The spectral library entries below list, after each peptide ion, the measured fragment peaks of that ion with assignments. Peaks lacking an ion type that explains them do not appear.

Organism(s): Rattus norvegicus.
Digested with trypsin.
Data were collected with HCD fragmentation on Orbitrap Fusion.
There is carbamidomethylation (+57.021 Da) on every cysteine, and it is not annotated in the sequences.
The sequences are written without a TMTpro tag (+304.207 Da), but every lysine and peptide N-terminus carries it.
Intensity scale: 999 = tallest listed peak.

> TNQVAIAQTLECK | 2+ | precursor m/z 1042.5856
243.109 70 int(NQ)
305.215 449 whole tag
342.177 52 int(NQV)
378.268 95 a1
406.262 365 b1
451.320 586 y1
502.295 53 b2-H2O
520.305 324 b2
611.350 622 y2
620.369 194 a3
648.363 935 b3
719.436 340 a4
722.384 63 y3-H2O
730.405 49 b4-NH3
740.393 401 y3
747.432 682 b4
790.473 77 a5
801.442 137 b5-NH3
818.469 999 b5
853.477 276 y4
903.558 106 a6
914.526 58 b6-NH3
931.552 598 b6
954.524 313 y5
1002.589 286 b7
1034.070 88 precursor-NH3^2+
1064.573 59 y6-H2O
1082.582 165 y6
1130.649 119 b8
1153.620 491 y7
1266.703 164 y8
1319.728 58 y9-H2O
1337.740 236 y9
1344.781 52 b10
Match probability: 99%

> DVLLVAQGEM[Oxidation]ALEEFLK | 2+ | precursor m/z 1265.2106
305.215 165 whole tag
420.241 512 b1
451.320 456 y1
519.310 584 b2
564.405 254 y2
604.398 148 a3
632.393 999 b3
711.472 196 y3
717.483 117 a4
745.478 948 b4
840.514 129 y4
844.546 509 b5
915.583 378 b6
969.555 146 y5
1043.641 158 b7
1229.700 160 b9
1233.207 108 precursor-CH4SO^2+
1496.859 100 b12-CH4SO
Match probability: 99%